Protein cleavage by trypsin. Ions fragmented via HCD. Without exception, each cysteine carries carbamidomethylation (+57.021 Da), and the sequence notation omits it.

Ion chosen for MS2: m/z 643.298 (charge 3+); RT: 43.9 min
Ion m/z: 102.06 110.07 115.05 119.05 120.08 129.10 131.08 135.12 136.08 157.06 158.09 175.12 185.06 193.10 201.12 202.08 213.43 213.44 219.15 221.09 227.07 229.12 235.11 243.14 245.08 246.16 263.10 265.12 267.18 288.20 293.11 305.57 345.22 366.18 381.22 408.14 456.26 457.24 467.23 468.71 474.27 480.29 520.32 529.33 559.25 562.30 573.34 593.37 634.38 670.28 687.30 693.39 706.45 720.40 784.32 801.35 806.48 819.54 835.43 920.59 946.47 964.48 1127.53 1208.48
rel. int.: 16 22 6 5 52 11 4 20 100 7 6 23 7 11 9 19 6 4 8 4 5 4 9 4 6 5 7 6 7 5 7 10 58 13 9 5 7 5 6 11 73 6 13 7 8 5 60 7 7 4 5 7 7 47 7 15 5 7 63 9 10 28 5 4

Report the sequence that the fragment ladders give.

For precursor m/z 643.298 and charge 3+: neutral mass 1926.872 Da.

Series: y; read from: C-terminus; start: water plus a proton (19.018):
y1 175.12: +156.10 = R
y2 288.20: +113.08 = L/I
y3 345.22: +57.02 = G
y4 474.27: +129.05 = E
y5 573.34: +99.07 = V
y6 720.40: +147.06 = F
y7 835.43: +115.03 = D
y8 964.48: +129.05 = E
y9 1127.53: +163.05 = Y
Spacing between the final y ion and MH+: 800.35 = a stretch that the mass alone does not identify

From the N-terminus, the b series, with one proton (1.007) as its origin:
b2 202.08: +201.07 = possibly N + S (order not shown)
b 559.25: +357.17 = a stretch that the mass alone does not identify
b 687.30: +128.05 = Q
b 801.35: +114.05 = tentatively N, or G + G
b 1208.48: +407.13 = a stretch that the mass alone does not identify

So far the sequence reads [201.07 Da][357.17 Da]Q[114.05 Da]YEDFVEGLR, with masses in place of the unread parts. L stands for leucine or isoleucine, which have the same mass.

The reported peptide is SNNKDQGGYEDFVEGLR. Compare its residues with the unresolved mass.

Gap 201.07 -> SN (201.075)
Gap 357.17 -> NKD (357.165)
Gap 114.05 -> GG (114.043)
Whole peptide: calculated 1926.871 Da, measured 1926.872.

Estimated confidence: 99%
Peaks accounted for: [(102.06, "Imm-E"), (115.05, "int GG"), (120.08, "Imm-F"), (136.08, "Imm-Y"), (158.09, "y(1)-NH3+"), (175.12, "y(1)+"), (185.06, "b(2)-NH3+"), (193.10, "int GY-CO"), (201.12, "int VE-CO"), (202.08, "b(2)+"), (221.09, "int GY"), (227.07, "int ED-H2O"), (229.12, "int VE"), (235.11, "int DF-CO"), (243.14, "int NK"), (245.08, "int ED"), (263.10, "int DF"), (265.12, "int YE-CO"), (288.20, "y(2)+"), (293.11, "int YE"), (345.22, "y(3)+"), (408.14, "int YED"), (456.26, "y(4)-H2O+"), (457.24, "y(4)-NH3+"), (474.27, "y(4)+"), (559.25, "b(5)+"), (573.34, "y(5)+"), (670.28, "b(6)-NH3+"), (687.30, "b(6)+"), (720.40, "y(6)+"), (784.32, "b(8)-NH3+"), (801.35, "b(8)+"), (835.43, "y(7)+"), (946.47, "y(8)-H2O+"), (964.48, "y(8)+"), (1127.53, "y(9)+"), (1208.48, "b(11)+")]